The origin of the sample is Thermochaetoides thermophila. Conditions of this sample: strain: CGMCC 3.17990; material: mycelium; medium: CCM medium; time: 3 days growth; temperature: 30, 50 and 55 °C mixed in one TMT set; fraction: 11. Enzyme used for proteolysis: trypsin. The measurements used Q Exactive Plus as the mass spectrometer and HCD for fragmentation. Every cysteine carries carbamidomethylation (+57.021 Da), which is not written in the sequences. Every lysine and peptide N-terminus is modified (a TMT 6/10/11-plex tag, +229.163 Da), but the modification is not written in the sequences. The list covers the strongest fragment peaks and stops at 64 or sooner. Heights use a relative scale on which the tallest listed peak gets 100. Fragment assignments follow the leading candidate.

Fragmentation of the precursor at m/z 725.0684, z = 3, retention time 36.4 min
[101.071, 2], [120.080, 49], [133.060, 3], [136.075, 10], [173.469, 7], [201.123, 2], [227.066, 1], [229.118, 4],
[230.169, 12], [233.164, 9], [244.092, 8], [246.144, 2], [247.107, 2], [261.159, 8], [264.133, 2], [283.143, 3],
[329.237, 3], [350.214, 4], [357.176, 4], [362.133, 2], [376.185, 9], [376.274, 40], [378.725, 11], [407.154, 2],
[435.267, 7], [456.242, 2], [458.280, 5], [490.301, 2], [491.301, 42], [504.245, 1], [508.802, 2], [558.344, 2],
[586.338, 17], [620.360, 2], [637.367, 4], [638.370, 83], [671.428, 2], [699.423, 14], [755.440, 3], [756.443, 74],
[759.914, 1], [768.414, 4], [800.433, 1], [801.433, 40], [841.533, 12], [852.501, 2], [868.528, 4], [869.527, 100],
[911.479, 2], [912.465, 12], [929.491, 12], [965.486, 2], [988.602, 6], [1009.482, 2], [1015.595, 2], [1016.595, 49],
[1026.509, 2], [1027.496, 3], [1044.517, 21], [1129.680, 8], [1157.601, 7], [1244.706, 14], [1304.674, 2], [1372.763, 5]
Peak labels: 376.274 y_1 +K; 491.301 y_2 +D; 638.370 y_3 +F; 801.433 y_4 +Y; 929.491 y_5 +Q; 1044.517 y_6 +D; 1157.601 y_7 +L; 1304.674 y_8 +F; 329.237 b_1 +V; 458.280 b_2 +E; 586.338 b_3 +Q; 699.423 b_4 +L; 756.443 b_5 +G; 869.527 b_6 +L; 1016.595 b_7 +F; 1129.680 b_8 +L; 1244.706 b_9 +D; 1372.763 b_10 +Q; 620.360 y_3-H2O; 911.479 y_5-H2O; 912.465 y_5-NH3; 456.242 y_5-H2O^2; 1026.509 y_6-H2O; 1027.496 y_6-NH3; 852.501 b_6-NH3; 558.344 a_3; 671.428 a_4; 841.533 a_6; 988.602 a_7; 201.123 internal LD-CO; 229.118 internal LD; 233.164 internal LF-CO; 244.092 internal DQ; 261.159 internal LF; 357.176 internal LDQ; 376.185 internal FLD; 407.154 internal DQY; 504.245 internal FLDQ; 101.071 imm(Q); 120.080 imm(F); 136.075 imm(Y); 230.169 tag ion
Assignment: VEQLGLFLDQYFDK
Certainty: 99%
Elemental formula: C97[13C]8H159N19[15N]2O28
Precursor mass error: -1.8 ppm
Backbone bonds with an ion: 13 of 13
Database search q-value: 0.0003
Taxon: Chaetomium thermophilum
Observed mass: 2172.183 Da